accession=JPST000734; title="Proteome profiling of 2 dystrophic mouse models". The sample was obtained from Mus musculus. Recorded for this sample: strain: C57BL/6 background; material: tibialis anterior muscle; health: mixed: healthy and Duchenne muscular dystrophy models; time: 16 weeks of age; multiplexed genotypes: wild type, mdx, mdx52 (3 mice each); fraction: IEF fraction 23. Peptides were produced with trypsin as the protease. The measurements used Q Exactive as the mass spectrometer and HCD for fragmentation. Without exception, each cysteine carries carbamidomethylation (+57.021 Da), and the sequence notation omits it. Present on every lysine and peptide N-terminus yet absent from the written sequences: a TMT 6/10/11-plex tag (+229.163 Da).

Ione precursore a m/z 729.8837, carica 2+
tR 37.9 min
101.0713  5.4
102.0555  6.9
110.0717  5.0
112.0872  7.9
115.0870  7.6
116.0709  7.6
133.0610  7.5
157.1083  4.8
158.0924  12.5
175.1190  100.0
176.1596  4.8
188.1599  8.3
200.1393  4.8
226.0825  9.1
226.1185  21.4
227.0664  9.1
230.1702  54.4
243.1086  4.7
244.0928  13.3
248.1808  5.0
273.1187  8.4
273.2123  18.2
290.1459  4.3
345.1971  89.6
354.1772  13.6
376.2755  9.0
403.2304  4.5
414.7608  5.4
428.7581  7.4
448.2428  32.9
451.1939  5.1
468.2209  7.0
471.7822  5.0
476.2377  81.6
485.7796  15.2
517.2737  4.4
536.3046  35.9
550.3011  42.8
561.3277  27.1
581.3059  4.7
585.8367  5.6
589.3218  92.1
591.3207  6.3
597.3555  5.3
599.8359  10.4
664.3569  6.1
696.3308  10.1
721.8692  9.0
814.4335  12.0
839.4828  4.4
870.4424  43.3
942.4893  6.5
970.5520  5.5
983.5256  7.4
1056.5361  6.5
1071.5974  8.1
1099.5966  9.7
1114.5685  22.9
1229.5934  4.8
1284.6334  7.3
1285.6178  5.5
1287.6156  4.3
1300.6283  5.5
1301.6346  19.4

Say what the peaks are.
- y1, 175.1190
- b3, 589.3218
- b1, 345.1971
- b2, 476.2377
- tag ion, 230.1702
- y7, 870.4424
- a2, 448.2428
- a3, 561.3277
- y9, 1114.5685
- int. PQ, 226.1185
- int. PQQ, 354.1772
- y1-NH3, 158.0924
- b5, 814.4335
- int. PQQNID, 696.3308
- y2-NH3, 273.1187
- imm R-NH3, 112.0872
- y8, 983.5256
- int. PQQN, 468.2209
- b6, 942.4893
- b7, 1056.5361
- imm Q, 101.0713
- y1-H2O, 157.1083
- int. PQQNI, 581.3059
- int. QN, 243.1086
- y3, 403.2304
- y4, 517.2737
- y2, 290.1459

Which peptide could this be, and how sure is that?
DMLPQQNIDR, almost certain, 99%

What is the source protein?
Stimulator of interferon genes protein (Sting1, Q3TBT3), residues 222 to 231.

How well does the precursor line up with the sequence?
Calc. m/z 729.8823, error +2.0 ppm.